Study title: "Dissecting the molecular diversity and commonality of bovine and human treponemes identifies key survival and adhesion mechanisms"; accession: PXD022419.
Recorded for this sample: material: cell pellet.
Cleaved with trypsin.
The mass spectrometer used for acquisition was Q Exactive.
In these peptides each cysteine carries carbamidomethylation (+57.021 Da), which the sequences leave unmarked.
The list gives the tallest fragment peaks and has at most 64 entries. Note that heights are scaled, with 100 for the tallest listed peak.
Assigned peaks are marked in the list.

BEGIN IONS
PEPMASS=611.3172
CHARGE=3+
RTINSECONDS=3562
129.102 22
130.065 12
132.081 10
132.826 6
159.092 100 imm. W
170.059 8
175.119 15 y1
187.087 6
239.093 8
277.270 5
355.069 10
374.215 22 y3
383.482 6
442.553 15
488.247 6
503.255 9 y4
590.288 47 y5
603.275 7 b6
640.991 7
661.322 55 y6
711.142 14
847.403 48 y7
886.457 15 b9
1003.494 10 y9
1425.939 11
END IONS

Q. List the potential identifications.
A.
1) DKGSNTLLGVWASEAQR (prob. 0.99)

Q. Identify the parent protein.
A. 5'-Nucleotidase C-terminal domain-containing protein (HMPREF9195_01411, A0AA87NRB0, Treponema medium), residues 361 to 377.

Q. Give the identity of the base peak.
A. The ion observed at m/z 159.092 is imm. W. It represents the immonium ion of tryptophan.

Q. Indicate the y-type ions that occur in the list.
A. y1, y3, y4, y5, y6, y7 and y9.